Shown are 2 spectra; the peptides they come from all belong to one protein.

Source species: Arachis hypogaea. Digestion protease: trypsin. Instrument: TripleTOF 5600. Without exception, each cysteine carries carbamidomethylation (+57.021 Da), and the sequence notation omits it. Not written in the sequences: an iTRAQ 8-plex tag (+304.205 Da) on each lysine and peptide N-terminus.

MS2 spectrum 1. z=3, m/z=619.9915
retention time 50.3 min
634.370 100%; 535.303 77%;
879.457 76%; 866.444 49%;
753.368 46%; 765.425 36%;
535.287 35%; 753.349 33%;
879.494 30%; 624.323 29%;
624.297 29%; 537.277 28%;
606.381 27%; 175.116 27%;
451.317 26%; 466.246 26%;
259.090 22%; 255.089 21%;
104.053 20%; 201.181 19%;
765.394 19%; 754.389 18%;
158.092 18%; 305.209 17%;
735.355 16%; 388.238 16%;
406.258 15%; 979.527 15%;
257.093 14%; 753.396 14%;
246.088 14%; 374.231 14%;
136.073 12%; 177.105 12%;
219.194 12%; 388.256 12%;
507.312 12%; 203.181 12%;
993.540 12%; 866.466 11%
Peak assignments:
ion	m/z
y1+	175.116
y4+	466.246
y5+	537.277
y7+	753.349
y8+	866.444
y9+	979.527
b1+	406.258
b2+	535.303
b3+	634.370
b4+	765.425
b5+	879.457
y1-NH3+	158.092
y7-H2O+	735.355
a2+	507.312
a3+	606.381
int. MN	246.088
immonium M	104.053
ID: TEVMNLLESAGFSR
Reliability: high, 99%

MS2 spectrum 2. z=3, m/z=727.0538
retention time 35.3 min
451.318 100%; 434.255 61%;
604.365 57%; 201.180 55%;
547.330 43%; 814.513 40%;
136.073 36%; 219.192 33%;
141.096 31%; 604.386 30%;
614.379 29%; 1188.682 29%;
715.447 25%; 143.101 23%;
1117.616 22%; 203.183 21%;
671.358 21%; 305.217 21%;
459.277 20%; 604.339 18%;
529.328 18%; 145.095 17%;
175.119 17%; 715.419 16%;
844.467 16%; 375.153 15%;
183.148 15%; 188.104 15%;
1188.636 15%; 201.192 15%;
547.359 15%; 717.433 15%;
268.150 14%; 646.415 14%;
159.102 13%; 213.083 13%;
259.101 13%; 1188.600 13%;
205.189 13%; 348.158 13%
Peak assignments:
ion	m/z
y1+	451.318
y2+	614.379
y3+	715.419
y4+	844.467
b1+	434.255
b2+	547.330
b3+	604.365
b5+	814.513
b8+	1117.616
b9+	1188.636
b2-H2O+	529.328
int. TSDA	375.153
ID: ELGPLTSDAFETYK
Reliability: high, 99%

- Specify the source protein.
  SMC hinge domain-containing protein (Ahy_A07g031603, A0A445C4G7).